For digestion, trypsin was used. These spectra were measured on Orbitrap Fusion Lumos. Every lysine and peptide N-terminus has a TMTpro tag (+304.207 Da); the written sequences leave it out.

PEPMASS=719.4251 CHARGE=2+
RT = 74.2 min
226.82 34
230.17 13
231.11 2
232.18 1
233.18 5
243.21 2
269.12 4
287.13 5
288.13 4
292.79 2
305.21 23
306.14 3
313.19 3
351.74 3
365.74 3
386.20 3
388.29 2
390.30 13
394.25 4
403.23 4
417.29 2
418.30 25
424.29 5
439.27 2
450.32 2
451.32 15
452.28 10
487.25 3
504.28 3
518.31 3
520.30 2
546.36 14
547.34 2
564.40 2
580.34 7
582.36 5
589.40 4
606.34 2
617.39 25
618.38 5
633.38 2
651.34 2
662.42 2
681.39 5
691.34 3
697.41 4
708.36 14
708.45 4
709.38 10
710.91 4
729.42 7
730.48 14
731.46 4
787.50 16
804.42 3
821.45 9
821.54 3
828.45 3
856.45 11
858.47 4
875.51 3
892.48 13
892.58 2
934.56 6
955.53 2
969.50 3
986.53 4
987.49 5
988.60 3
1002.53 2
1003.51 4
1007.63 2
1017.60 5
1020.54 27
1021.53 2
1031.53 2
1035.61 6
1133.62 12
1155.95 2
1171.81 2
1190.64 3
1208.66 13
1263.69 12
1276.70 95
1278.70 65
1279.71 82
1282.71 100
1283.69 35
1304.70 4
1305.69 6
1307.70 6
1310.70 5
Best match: LQAIGFTVER
How sure: 99%
Explained intensity: 28%; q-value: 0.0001
Marked peaks:
287.13 y2-17
288.13 int GFT-18
305.21 whole tag
306.14 int GFT
313.19 int QAI
386.20 y3-17
390.30 a1
403.23 y3
418.30 b1
487.25 y4-17
504.28 y4
546.36 b2
589.40 a3
617.39 b3
651.34 y5
691.34 y6-17
708.36 y6
710.91 precursor-17(2+)
730.48 b4
787.50 b5
804.42 y7-17
821.45 y7
892.48 y8
934.56 b6
1002.53 y9-18
1003.51 y9-17
1017.60 b7-18
1020.54 y9
1035.61 b7
Another precursor seems to contribute: IEALGSLK (2+), giving y1 451.32, b2 547.34, y2 564.40, b3 618.38, b4 731.46, y5 821.54, b6 875.51, y6 892.58, b7 988.60